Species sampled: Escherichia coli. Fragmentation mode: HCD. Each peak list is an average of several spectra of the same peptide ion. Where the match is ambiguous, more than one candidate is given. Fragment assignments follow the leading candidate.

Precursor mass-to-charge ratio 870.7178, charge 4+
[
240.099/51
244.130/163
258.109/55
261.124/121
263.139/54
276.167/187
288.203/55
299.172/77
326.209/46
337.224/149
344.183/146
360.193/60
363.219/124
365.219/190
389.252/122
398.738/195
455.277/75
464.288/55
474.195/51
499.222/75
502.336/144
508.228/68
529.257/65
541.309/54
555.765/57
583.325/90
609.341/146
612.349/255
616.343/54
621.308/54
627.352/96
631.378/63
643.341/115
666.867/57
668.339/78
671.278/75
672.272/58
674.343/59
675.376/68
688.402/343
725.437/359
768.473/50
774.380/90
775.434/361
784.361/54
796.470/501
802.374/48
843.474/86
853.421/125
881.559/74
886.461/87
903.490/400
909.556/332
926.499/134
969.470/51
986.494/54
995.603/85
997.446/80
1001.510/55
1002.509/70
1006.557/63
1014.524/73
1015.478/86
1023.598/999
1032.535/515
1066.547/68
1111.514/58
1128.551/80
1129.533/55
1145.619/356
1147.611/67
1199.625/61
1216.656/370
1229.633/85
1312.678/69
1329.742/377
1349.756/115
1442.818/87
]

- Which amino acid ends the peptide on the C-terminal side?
  Arginine [R].

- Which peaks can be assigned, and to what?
  276.17 y2 +TR, 389.25 y3 +L, 502.34 y4 +L, 631.38 y5 +E, 688.40 y6 +G, 775.43 y7 +S, 903.49 y8 +Q, 1032.54 y9 +E, 1145.62 y10 +L, 1216.66 y11 +A, 1329.74 y12 +L, 1442.82 y13 +I, 541.31 b5, 612.35 b6 +A, 725.44 b7 +I, 363.22 b7^2+, 796.47 b8 +A, 398.74 b8^2+, 909.56 b9 +L, 455.28 b9^2+, 1023.60 b10 +N, 1349.76 b13 +PQT, 675.38 b13^2+, 1014.52 y9-18, 1199.63 y11-17, 616.34 b12-17^2+, 666.87 b13-17^2+, 768.47 a8, 881.56 a9, 995.60 a10, 240.10 int EQ-18, 258.11 int EQ, 299.17 int ALN, 474.20 int PDFN

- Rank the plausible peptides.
  1) RAEIAAIALNPQTPDFNNTILALEQSGELLTR, 99%

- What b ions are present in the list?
  b5, b6, b7, b8, b9, b10 and b13.

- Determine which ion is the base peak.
  The signal at m/z 1023.598 is annotated b10: the first 10 residues (RAEIAAIALN), charge 1+.